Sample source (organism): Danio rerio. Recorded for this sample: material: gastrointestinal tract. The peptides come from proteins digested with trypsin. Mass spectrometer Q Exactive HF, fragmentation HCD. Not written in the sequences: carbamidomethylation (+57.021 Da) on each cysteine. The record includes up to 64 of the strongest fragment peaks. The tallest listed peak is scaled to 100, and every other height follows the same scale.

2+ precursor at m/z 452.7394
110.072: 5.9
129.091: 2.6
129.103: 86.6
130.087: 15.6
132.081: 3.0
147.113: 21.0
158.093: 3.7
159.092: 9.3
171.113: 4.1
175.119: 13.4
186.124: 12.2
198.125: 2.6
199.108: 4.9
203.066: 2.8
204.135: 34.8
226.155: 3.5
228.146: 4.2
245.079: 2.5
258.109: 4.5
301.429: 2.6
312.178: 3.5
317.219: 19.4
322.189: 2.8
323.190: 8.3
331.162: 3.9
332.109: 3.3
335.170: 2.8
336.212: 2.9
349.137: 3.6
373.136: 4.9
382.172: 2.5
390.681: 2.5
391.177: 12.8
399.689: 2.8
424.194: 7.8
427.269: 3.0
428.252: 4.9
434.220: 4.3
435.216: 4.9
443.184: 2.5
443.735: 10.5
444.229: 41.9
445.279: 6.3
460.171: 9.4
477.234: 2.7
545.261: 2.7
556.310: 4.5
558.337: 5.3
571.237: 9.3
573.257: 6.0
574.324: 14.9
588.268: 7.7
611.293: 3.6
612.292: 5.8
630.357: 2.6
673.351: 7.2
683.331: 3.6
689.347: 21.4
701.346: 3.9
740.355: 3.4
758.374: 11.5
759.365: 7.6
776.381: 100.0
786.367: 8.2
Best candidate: KSDEQLGK
Confidence: 99%
Modifications: none; Explained intensity: 76%; Backbone bonds with an ion: 7 of 7; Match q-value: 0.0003; Protein: Aquaporin-8a.2 (aqp8a.2, A1L2B1); Location: 147-154; Organism: Danio rerio; Measured neutral mass: 903.464 Da; Cleavage: one end was not made by the enzyme; Order taken from the database: none
Fragment ions: y1-H2O (129.103), y1-NH3 (130.087), y1 (147.113), int(LG) (171.113), y2-H2O (186.124), b2-H2O (198.125), b2-NH3 (199.108), int(SD) (203.066), y2 (204.135), int(DE) (245.079), int(EQ) (258.109), y3 (317.219), b3 (331.162), int(SDE) (332.109), int(DEQ) (373.136), y4-H2O (427.269), y4-NH3 (428.252), parent-H2O(2+) (443.735), parent-NH3(2+) (444.229), y4 (445.279), int(SDEQ) (460.171), y5-H2O (556.310), b5-NH3 (571.237), y5 (574.324), b5 (588.268), a6 (673.351), b6-H2O (683.331), y6 (689.347), b6 (701.346), b7-H2O (740.355), b7 (758.374), y7 (776.381)